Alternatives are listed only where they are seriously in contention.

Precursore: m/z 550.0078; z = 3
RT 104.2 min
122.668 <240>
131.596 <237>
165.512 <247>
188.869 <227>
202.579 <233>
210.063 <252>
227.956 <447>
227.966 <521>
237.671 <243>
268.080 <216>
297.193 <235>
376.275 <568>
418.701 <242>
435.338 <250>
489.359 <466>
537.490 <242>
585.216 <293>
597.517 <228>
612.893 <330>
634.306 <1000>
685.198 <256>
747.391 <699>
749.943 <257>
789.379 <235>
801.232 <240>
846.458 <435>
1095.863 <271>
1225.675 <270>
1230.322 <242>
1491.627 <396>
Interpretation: (tmt)-SMADLVVTLLK(tmt) [0.99]
Precursor mass error: -1.9 ppm; Taxon: Drosophila melanogaster; Precursor neutral mass: 1647.002 Da; Residues the ladder does not order: S1-D4, V7-L9
Identified fragments: y1 at 376.275, y2 at 489.359, b4 at 634.306, b5 at 747.391, b6 at 846.458

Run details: The sample was obtained from Drosophila melanogaster. Recorded for this sample: material: embryos; time: 18-24 h after egg laying; extract: anti-HA immunoprecipitation; mixed conditions: BRWD3-HA IP and Oregon-R control IP, 3 replicates each. Digest: trypsin. The fragmentation method was HCD, and the measurements were made on Orbitrap Fusion.